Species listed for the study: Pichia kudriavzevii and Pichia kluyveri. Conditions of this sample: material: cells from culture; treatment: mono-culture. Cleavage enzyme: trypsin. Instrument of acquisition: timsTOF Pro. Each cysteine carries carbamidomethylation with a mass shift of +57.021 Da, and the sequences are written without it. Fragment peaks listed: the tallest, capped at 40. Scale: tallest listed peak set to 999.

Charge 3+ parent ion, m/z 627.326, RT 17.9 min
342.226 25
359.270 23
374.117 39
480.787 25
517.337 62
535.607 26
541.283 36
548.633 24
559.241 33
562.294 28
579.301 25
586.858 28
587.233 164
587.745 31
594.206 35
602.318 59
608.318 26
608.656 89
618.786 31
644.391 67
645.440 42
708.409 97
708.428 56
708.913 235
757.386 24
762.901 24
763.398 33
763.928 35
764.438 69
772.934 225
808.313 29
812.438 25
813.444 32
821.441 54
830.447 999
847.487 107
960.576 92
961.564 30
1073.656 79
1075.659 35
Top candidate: GYDEENVIISDKGTVIK
Probability: 99%
Alternative assignments: none
Chemical formula: C82H134N20O30
Calculated monoisotopic mass: 1878.9575 Da
Matched intensity: 62%
Precursor neutral mass: 1878.956 Da
Marked peaks: y3 359.270; internal DEE 374.117; y9(2+) 480.787; y5 517.337; y11(2+) 586.858; b5 594.206; y16(3+) 608.318; y6 645.440; y13(2+) 708.409; y14-18(2+) 763.928; y14(2+) 772.934; y15-18(2+) 821.441; y15(2+) 830.447; y8 847.487; y9 960.576; y10 1073.656